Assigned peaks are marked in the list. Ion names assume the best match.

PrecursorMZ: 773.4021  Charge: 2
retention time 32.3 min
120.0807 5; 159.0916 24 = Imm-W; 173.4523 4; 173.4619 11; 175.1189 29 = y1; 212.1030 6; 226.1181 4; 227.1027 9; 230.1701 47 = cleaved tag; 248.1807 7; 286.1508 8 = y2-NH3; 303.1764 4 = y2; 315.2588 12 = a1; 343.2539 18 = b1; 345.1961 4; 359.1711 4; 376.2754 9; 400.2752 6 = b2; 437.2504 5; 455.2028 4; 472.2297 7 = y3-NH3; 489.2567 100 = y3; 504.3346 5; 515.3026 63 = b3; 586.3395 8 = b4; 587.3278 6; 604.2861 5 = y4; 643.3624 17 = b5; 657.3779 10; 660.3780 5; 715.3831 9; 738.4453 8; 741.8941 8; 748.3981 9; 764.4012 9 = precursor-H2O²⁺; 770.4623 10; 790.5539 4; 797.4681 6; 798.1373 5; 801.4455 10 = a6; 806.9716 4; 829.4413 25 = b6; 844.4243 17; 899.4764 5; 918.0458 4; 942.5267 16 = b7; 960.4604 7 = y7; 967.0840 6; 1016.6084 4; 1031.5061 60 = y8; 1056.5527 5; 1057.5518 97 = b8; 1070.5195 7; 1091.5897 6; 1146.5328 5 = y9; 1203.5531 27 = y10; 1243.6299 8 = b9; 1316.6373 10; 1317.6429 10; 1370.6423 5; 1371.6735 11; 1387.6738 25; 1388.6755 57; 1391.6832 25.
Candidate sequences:
1. (tmt)-LGDAGWLDWQR (confident, 99%)
Molecular formula: C68[13C]4H105N18[15N]O19
Mass error: -2.7 ppm
Explained intensity: 63%
Bond coverage: 10 of 10
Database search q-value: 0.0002
Protein: Rho GTPase-activating protein 6 (ARHGAP6, O43182)
Location: 942-952
Order taken from the database: none

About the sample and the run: Source species: Homo sapiens. The digesting enzyme was trypsin. For these measurements the instrument was Orbitrap Fusion and fragmentation was done by HCD.